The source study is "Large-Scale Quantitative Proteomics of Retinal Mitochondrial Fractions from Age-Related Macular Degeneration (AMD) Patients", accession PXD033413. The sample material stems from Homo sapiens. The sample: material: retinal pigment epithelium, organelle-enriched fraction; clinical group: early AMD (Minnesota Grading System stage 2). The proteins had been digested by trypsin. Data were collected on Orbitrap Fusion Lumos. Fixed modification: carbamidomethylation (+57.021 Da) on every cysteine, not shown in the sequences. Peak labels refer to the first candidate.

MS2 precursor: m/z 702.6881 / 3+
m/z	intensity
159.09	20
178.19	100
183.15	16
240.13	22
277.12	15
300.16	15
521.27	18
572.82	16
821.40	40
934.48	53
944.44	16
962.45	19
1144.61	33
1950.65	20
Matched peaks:
934.48  y7
821.40  y6
1144.61  y9
159.09  imm. W
962.45  b8
521.27  y4
572.82  y9 2+
944.44  b8-H2O
300.16  b3
277.12  internal EF
Sequences that fit:
1) EAVEKEFEPLLNWMKDK: 90%
Modified residues: none; Formula: C96H148N22O29S; Mass error: -3.7 ppm; Share of listed intensity explained: 61%; Bond coverage: 5 of 16; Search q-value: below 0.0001; Taxon: Homo sapiens; Stretches of unproven order: E1-V3, E4-E8, P9-L10, N12-W13, M14-K17